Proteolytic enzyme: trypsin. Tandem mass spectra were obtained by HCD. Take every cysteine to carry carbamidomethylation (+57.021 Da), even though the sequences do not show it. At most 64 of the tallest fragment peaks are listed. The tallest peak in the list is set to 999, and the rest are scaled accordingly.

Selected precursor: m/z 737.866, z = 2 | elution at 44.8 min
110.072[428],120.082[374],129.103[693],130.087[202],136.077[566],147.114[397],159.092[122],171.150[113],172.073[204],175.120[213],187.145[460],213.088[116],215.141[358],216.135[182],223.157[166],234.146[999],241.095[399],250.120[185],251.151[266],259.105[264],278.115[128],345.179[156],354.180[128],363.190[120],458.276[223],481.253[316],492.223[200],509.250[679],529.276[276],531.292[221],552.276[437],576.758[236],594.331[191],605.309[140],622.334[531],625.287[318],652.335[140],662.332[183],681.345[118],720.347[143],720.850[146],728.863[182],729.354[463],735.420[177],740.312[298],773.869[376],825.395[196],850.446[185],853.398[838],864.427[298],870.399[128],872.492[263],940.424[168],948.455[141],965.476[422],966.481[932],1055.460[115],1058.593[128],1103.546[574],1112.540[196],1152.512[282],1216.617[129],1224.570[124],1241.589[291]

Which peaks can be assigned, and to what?
  147.114 y1
  234.146 y2
  363.190 y3
  625.287 y5
  740.312 y6
  853.398 y7
  966.481 y8
  1103.546 y9
  552.276 y9++
  652.335 y11++
  172.073 b2
  259.105 b3
  509.250 b5
  622.334 b6
  735.420 b7
  850.446 b8
  965.476 b9
  1112.540 b10
  1241.589 b11
  129.103 y1-H2O
  130.087 y1-NH3
  216.135 y2-H2O
  345.179 y3-H2O
  241.095 b3-H2O
  354.180 b4-H2O
  492.223 b5-NH3
  605.309 b6-NH3
  948.455 b9-NH3
  1224.570 b11-NH3
  481.253 a5
  728.863 precursor-H2O++
  729.354 precursor-NH3++
  223.157 internal LH-CO
  251.151 internal LH
  110.072 imm. H
  120.082 imm. F

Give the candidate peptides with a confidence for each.
NGSLHIIDDFESK
Estimated probability: 99%

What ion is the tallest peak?
The signal at m/z 234.146 is annotated y2: the last 2 residues (SK), charge 1+.

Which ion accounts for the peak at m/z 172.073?
The ion at m/z 172.073 is b2, corresponding to the first 2 residues (NG), charge 1+.

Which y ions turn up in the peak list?
y1, y2, y3, y5, y6, y7, y8, y9 and y11.